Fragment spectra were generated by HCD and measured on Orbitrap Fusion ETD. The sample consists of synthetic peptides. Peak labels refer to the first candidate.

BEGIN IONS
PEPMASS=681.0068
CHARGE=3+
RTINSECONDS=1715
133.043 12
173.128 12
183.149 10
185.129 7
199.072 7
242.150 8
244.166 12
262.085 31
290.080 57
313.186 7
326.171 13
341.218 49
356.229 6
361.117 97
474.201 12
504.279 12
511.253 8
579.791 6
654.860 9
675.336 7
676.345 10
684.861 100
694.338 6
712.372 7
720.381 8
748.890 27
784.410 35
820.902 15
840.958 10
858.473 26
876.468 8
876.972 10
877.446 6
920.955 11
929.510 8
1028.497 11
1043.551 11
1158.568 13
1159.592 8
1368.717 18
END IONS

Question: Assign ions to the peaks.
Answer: 244.166 -> y2 +PK; 341.218 -> y3 +P; 504.279 -> y4 +Y; 858.473 -> y7 +PKE; 929.510 -> y8 +A; 1043.551 -> y9 +N; 1158.568 -> y10 +D; 579.791 -> y10^2; 1368.717 -> y12 +PL; 684.861 -> y12^2; 720.381 -> y13^2 +A; 748.890 -> y14^2 +G; 784.410 -> y15^2 +A; 840.958 -> y16^2 +L; 876.468 -> y17^2 +A; 290.080 -> b2 +C(cam)E; 361.117 -> b3 +A; 474.201 -> b4 +L; 676.345 -> y12-17^2; 133.043 -> a1; 262.085 -> a2; 675.336 -> precursor-17^3; 185.129 -> AL internal; 242.150 -> LAG internal; 313.186 -> ALAG internal; 326.171 -> PLD internal; 511.253 -> PLDNA internal; 712.372 -> PKEYPP internal; 876.972 -> y17^2 iso1

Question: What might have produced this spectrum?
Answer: C(cam)EALAGAPLDNAPKEYPPK, 99%